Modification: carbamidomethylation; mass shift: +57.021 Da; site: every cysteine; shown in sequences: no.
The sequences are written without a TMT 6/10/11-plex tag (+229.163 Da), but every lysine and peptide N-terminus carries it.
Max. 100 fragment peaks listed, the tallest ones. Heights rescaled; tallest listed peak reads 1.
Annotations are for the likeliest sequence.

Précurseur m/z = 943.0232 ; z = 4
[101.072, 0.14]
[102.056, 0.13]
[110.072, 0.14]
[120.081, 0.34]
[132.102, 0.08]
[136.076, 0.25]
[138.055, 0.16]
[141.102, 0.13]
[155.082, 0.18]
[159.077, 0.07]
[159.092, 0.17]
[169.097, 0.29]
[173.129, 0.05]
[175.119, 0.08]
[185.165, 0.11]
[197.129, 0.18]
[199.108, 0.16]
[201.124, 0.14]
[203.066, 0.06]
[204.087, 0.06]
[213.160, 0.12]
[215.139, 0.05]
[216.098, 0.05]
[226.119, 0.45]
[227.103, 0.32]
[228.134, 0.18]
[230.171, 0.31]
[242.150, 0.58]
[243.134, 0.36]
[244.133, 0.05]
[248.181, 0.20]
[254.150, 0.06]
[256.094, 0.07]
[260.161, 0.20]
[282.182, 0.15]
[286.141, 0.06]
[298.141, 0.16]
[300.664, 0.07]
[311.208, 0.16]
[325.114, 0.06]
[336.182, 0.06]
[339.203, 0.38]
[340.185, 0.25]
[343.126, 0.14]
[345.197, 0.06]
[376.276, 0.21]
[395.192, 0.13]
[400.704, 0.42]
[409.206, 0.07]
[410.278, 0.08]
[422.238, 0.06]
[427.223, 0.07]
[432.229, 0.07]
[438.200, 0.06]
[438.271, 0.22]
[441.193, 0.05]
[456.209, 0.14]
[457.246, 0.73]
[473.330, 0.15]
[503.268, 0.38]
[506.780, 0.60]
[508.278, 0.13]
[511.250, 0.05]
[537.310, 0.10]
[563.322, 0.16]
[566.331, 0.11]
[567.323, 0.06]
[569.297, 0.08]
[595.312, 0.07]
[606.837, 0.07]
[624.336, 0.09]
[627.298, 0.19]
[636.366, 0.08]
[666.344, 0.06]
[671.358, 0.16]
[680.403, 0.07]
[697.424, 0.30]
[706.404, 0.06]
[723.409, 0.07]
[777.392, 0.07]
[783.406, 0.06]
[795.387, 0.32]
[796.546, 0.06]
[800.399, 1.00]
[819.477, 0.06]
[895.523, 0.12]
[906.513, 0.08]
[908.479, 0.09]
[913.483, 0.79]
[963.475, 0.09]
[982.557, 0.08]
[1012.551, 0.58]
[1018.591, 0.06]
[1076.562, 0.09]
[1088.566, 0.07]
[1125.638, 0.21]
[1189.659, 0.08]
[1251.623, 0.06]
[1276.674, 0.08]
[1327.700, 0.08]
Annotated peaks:
- 132.102: y1
- 260.161: y2
- 697.424: y7
- 895.523: y9
- 982.557: y10
- 345.197: b1
- 432.229: b2
- 503.268: b3
- 671.358: b5
- 800.399: b6
- 913.483: b7
- 1012.551: b8
- 1125.638: b9
- 1327.700: b11
- 242.150: y2-H2O
- 243.134: y2-NH3
- 680.403: y7-NH3
- 226.119: int. PGA
- 282.182: int. LPA
- 286.141: int. SPT
- 298.141: int. PAE
- 339.203: int. PGAL
- 340.185: int. PEL
- 395.192: int. PAPE
- 438.271: int. PGALV
- 508.278: int. PAPEL
- 566.331: int. PGALVQ
- 595.312: int. PAPELS
- 627.298: int. PELSAE
- 101.072: Imm-Q
- 102.056: Imm-E
- 230.171: intact tag
Proposed sequence: DSAPAELVLSDGTLPAPELSAEPAILSPTPGALVQL
Certainty: good
Mods: only the fixed ones
Explained intensity: 47%
Backbone bonds with an ion: 14 of 35
Protein match: Alpha-1B-glycoprotein (A1BG, Q2KJF1)
Organism: Bos taurus
Cleavage: one end was not made by the enzyme
Order taken from the database: P4-A5, S10-D11, G12-L26, P28-T29, P30-V34

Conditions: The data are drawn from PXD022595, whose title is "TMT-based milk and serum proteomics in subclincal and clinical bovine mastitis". In terms of species, the sample is from Bos taurus. The proteins had been digested by trypsin. MS/MS acquired on Q Exactive.